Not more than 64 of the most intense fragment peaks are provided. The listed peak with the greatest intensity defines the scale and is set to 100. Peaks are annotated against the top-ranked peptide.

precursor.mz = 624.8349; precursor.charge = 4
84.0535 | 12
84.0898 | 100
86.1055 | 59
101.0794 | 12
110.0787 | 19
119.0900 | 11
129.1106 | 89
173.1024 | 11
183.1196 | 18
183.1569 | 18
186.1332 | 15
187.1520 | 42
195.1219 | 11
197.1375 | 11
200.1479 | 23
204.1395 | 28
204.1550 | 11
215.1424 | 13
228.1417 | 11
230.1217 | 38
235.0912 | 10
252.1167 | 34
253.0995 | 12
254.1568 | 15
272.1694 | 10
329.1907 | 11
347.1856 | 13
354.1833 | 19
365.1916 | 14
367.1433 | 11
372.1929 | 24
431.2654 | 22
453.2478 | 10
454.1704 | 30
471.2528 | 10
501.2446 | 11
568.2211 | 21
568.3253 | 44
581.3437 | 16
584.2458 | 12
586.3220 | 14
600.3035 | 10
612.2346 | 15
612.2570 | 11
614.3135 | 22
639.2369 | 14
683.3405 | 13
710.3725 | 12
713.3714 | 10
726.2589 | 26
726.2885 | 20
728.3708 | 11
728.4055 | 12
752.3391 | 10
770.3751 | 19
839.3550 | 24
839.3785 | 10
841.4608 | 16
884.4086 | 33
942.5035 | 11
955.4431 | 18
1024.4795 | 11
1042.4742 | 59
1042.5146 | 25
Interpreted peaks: y4 = 431.2654, y5 +H = 568.3253, y6 +D = 683.3405, y7 +S = 770.3751, y8 +N = 884.4086, y9 +A = 955.4431, y10 +S = 1042.4742, b7 = 728.4055, b8 +I = 841.4608, b9 +T = 942.5035, y10-H2O = 1024.4795, b6-H2O = 581.3437, b7-H2O = 710.3725
Proposed peptide: KVGGKEEITQVATISANSDHNIGK
Posterior probability: 0.90
PTMs: none
Elemental formula: C105H178N32O38
Calculated monoisotopic mass: 2495.2980 Da
Matched intensity: 22%
Bond coverage: 10 of 23
From protein: Chaperonin GroEL (groEL, P42383)
Organism: Helicobacter pylori

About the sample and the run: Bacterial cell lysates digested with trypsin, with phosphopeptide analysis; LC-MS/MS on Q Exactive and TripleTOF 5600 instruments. Sample conditions: organism: Helicobacter pylori. The peptides result from digestion with trypsin.